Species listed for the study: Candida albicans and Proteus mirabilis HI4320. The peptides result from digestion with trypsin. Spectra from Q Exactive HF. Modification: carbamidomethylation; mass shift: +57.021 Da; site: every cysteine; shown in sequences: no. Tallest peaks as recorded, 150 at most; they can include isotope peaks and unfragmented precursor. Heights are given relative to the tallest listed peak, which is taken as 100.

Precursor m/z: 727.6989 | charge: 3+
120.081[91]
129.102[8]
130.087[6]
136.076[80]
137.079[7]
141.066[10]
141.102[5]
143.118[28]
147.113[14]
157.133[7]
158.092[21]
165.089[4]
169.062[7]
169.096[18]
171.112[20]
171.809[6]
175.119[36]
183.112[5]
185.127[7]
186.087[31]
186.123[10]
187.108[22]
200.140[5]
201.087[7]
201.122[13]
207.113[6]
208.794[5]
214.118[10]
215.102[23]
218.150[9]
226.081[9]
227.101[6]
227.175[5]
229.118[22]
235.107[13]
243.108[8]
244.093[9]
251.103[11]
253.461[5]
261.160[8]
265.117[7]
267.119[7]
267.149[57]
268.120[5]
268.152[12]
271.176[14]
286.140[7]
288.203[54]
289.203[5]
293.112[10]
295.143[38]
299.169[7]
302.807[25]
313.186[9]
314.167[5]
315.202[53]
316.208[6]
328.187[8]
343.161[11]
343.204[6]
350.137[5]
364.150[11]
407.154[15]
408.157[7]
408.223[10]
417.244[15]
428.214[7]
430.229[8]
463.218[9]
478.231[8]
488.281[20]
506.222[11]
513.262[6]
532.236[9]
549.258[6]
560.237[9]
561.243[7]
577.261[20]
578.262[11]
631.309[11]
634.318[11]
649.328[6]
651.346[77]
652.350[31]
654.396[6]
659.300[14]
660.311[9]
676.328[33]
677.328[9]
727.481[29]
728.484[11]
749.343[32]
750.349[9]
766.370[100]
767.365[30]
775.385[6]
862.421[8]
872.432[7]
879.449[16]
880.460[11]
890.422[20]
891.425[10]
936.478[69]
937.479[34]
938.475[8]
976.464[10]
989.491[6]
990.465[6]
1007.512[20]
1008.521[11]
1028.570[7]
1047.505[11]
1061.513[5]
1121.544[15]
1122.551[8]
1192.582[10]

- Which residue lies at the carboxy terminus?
  Residue: arginine (R).

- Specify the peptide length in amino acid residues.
  Residues: 20.

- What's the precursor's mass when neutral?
  (m/z − 1.00728) × 3 = 2180.075 Da.

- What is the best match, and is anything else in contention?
  VAYENVVDVANAGIDYAELR
Probability: 0.99

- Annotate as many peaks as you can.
  136.08 [imm(Y)], 137.08 [imm(Y) iso1], 143.12 [a2], 158.09 [y1-NH3], 171.11 [b2], 175.12 [y1], 186.09 [int AN], 186.12 [int NV-CO], 187.11 [int VD-CO], 201.09 [int AE], 201.12 [int ID-CO], 207.11 [int AY-CO], 214.12 [int NV], 215.10 [int VD], 226.08 [int EN-H2O], 229.12 [int ID], 235.11 [int AY], 243.11 [int NAG], 244.09 [int EN], 265.12 [int YE-CO], 271.18 [y2-NH3], 286.14 [int DVA], 288.20 [y2], 289.20 [y2 iso1], 293.11 [int YE], 313.19 [int NVV], 343.16 [int ENV], 364.15 [int AYE], 407.15 [int YEN], 408.16 [int YEN iso1], 417.24 [y3], 428.21 [int NVVD], 463.22 [b4], 488.28 [y4], 506.22 [int YENV], 560.24 [b5-NH3], 561.24 [b5-NH3 iso1], 577.26 [b5], 578.26 [b5 iso1], 634.32 [y5-NH3], 651.35 [y5], 652.35 [y5 iso1], 659.30 [b6-NH3], 676.33 [b6], 677.33 [b6 iso1], 749.34 [y6-NH3], 750.35 [y6-NH3 iso1], 766.37 [y6], 862.42 [y7-NH3], 879.45 [y7], 880.46 [y7 iso1], 890.42 [b8], 891.43 [b8 iso1], 936.48 [y8], 937.48 [y8 iso1], 938.48 [y8 iso2], 989.49 [b9], 1007.51 [y9], 1008.52 [y9 iso1], 1121.54 [y10], 1122.55 [y10 iso1], 1192.58 [y11]

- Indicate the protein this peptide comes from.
  Adenosine deaminase (add, B4EVZ1, Proteus mirabilis), residues 79 to 98.

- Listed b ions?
  b2, b4, b5, b6, b8 and b9.